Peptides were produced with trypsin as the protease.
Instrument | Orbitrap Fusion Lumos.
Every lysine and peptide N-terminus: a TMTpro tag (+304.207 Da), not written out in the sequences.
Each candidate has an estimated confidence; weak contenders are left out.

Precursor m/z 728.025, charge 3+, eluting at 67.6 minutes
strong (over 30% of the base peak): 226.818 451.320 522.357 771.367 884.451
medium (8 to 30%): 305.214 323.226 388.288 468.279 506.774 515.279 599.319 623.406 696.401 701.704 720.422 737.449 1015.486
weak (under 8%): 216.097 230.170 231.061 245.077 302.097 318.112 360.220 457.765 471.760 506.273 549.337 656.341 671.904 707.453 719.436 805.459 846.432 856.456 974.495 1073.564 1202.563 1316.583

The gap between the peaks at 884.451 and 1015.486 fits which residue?
Delta = 131.035; match: methionine (M) (residue mass 131.040).

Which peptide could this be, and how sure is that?
YMGDIMADDENTAK, probability 99%

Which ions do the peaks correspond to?
y1 = 451.320 | y2 = 522.357 | y3 = 623.406 | y4 = 737.449 | b1 = 468.279 | b2 = 599.319 | b3 = 656.341 | b4 = 771.367 | b5 = 884.451 | b6 = 1015.486 | b9 = 1316.583 | y4-H2O = 719.436 | y4-NH3 = 720.422 | y4-H2O 2+ = 360.220 | a5 = 856.456 | internal NT = 216.097 | internal DD = 231.061 | internal DE = 245.077 | internal ADD = 302.097 | internal MAD = 318.112 | intact tag = 305.214

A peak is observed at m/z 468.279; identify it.
m/z 468.279 represents b1, namely the first residue (Y), charge 1+.

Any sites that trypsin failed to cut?
None.

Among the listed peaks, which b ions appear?
b1, b2, b3, b4, b5, b6 and b9.

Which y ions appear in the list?
y1, y2, y3 and y4.